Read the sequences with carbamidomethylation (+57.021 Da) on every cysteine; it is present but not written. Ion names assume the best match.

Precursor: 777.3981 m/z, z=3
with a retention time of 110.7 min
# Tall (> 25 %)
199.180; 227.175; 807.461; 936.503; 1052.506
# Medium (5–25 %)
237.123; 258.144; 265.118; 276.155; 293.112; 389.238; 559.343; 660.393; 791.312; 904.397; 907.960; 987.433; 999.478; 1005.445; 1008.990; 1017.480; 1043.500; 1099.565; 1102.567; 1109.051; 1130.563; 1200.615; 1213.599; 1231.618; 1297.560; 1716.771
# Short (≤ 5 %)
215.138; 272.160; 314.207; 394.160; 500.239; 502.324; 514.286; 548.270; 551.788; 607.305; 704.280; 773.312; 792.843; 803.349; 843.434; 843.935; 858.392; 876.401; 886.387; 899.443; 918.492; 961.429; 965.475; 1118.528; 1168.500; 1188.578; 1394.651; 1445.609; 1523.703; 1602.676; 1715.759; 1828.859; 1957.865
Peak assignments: y2 +EK (276.155), y3 +L (389.238), y4 +L (502.324), y5 +G (559.343), y6 +T (660.393), y7 +F (807.461), y8 +E (936.503), y9 +Y (1099.565), y10 +T (1200.615), y14++ (843.434), y15++ +E (907.960), y16++ +D (965.475), y17++ +S (1008.990), y18++ +S (1052.506), y19++ +L (1109.051), b2 +LL (227.175), b3 +S (314.207), b9 (1017.480), b10 +I (1130.563), b11 +T (1231.618), b16 (1828.859), y2-H2O (258.144), y8-H2O (918.492), y15-NH3++ (899.443), y18-H2O++ (1043.500), b9-H2O (999.478), b9-H2O++ (500.239), b11-H2O (1213.599), b11-H2O++ (607.305), a2 (199.180), a10 (1102.567), internal-IT (215.138), internal-TY-CO (237.123), internal-TY (265.118), internal-TGL (272.160), internal-YE (293.112), internal-TYE (394.160), y14++ 13C (843.935)
Top candidate: LLSSDERESITYEFTGLLEK
Assignment confidence: secure, 99%
Monoisotopic mass: 2329.1689 Da; Backbone bonds with an ion: 16 of 19; From protein: Coproheme decarboxylase (chdC, A0ABN3ZEB8); Position in protein: 33-52

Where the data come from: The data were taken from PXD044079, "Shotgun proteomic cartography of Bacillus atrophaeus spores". This one is from Bacillus atrophaeus ATCC 9372. Sample conditions: strain: ATCC 9372; material: spores; extract: SDS-PAGE single band, trypsin digest. Proteolytic enzyme: trypsin. Instrument of acquisition: Q Exactive HF.